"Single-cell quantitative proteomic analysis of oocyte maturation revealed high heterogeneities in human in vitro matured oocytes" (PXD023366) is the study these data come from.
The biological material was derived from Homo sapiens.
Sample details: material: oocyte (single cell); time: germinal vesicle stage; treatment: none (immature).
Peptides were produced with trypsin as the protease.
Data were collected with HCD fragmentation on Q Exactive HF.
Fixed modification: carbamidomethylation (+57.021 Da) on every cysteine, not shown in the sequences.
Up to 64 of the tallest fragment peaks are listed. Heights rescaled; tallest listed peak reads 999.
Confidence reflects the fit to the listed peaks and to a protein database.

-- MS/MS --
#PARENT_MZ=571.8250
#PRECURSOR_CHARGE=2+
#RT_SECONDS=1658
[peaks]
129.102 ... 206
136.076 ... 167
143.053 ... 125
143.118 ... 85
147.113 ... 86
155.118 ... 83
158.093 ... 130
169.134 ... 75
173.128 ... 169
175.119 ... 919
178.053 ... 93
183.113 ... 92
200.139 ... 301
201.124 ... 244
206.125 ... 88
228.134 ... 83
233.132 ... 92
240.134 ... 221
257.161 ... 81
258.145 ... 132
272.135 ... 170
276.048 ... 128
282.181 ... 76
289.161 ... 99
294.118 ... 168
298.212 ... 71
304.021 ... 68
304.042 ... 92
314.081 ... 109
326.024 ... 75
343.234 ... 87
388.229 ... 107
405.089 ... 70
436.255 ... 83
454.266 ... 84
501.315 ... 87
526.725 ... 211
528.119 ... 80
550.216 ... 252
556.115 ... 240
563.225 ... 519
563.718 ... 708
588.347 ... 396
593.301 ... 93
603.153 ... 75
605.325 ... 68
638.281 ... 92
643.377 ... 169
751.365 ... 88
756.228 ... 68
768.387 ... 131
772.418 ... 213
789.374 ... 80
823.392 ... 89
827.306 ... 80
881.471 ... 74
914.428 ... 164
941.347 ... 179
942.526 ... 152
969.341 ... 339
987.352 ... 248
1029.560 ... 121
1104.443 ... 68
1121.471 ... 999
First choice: LSGLEAPSLQK (fairly confident, 85%)
Modified residues: none
Molecular formula: C50H87N13O17
Precursor error: +1.0 ppm
Bond coverage: 6 of 10
Order taken from the database: A6-Q10
Fragment matches: y1-H2O at 129.102, y1 at 147.113, a2 at 173.128, b2-H2O at 183.113, b2 at 201.124, b3-H2O at 240.134, y2-H2O at 257.161, b3 at 258.145, y6 at 643.377, y7 at 772.418, y9 at 942.526, y10 at 1029.560